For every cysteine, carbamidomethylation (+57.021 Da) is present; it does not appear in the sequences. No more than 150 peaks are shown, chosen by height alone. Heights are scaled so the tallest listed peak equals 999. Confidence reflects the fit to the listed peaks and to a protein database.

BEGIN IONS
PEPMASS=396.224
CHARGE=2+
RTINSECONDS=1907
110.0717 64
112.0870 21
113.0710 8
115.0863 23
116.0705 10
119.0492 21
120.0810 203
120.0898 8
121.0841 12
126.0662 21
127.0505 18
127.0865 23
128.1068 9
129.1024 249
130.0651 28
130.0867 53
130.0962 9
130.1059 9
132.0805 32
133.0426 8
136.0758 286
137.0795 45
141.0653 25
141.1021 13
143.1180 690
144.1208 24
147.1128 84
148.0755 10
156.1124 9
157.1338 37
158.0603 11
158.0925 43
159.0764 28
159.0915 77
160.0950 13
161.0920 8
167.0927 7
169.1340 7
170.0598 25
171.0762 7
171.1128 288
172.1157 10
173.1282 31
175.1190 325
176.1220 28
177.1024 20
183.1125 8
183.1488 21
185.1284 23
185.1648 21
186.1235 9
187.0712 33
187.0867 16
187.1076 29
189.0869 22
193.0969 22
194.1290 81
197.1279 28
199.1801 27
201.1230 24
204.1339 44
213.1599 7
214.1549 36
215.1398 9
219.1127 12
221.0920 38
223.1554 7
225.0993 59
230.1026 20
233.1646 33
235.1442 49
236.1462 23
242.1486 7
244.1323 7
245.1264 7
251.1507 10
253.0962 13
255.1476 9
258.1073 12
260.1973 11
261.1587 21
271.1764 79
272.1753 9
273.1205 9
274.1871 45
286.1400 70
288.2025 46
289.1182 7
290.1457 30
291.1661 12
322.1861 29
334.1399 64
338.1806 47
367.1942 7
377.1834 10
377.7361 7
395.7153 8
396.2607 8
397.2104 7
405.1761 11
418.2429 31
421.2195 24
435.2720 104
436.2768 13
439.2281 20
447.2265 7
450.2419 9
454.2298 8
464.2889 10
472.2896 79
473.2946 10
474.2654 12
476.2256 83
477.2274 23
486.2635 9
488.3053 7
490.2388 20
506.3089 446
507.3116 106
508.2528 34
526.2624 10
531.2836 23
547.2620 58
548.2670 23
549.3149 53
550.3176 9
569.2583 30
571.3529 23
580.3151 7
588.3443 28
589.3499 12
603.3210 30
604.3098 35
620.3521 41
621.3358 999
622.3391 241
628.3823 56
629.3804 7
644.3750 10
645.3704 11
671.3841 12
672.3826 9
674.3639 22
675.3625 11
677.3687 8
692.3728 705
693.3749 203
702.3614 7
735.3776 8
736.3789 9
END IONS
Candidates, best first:
1) VADAFLR	99%
Modified residues: none | Chemical formula: C36H58N10O10 | Calculated mass: 790.4337 Da | Intensity explained: 63% | Bonds covered: 6 of 6 | From protein: ABC1 atypical kinase-like domain-containing protein (PHATRDRAFT_bd474, B7S438) | Position in protein: 283-289 | Species: Phaeodactylum tricornutum | Neutral mass: 790.433 Da | Order not fixed by the main ion series: none
Explained peaks: 112.0870 [imm(R-NH3)], 120.0810 [imm(F)], 121.0841 [imm(F) M+1], 143.1180 [a2], 144.1208 [a2 M+1], 158.0925 [y1-NH3], 159.0764 [int(AD-CO)], 171.1128 [b2], 172.1157 [b2 M+1], 175.1190 [y1], 176.1220 [y1 M+1], 187.0712 [int(AD)], 219.1127 [int(AF)], 233.1646 [int(FL-CO)], 258.1073 [int(ADA)], 261.1587 [int(FL)], 271.1764 [y2-NH3], 286.1400 [b3], 288.2025 [y2], 334.1399 [int(DAF)], 338.1806 [y6-NH3++], 405.1761 [int(ADAF)], 418.2429 [y3-NH3], 435.2720 [y3], 436.2768 [y3 M+1], 447.2265 [int(DAFL)], 506.3089 [y4], 507.3116 [y4 M+1], 603.3210 [y5-H2O], 604.3098 [y5-NH3], 621.3358 [y5], 622.3391 [y5 M+1], 674.3639 [y6-H2O], 675.3625 [y6-H2O M+1], 692.3728 [y6], 693.3749 [y6 M+1]

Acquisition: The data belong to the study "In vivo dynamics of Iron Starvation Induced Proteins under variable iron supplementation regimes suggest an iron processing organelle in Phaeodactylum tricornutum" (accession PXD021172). Taxonomy: Phaeodactylum tricornutum. Sample details: material: cells. Enzymatic digestion was performed using trypsin. MS/MS acquired on Q Exactive Plus.